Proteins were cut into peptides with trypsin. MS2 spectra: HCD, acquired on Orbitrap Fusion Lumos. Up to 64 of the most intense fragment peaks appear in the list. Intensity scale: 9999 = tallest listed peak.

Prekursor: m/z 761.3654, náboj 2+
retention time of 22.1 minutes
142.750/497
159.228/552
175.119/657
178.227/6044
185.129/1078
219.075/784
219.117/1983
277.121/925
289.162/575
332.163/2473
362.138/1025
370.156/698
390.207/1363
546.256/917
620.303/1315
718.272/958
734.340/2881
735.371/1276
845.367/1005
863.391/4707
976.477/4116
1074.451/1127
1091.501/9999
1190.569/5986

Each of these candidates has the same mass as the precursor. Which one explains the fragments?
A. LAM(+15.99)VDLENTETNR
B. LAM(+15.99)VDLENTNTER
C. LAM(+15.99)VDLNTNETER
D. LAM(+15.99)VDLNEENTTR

A.

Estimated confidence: near certain, 99%
Fragment assignments: 175.119 -> y1; 185.129 -> b2; 289.162 -> y2; 332.163 -> b3; 362.138 -> M(+15.99)VD internal; 390.207 -> y3; 546.256 -> b5; 620.303 -> y5; 734.340 -> y6; 845.367 -> y7-H2O; 863.391 -> y7; 976.477 -> y8; 1091.501 -> y9; 1190.569 -> y10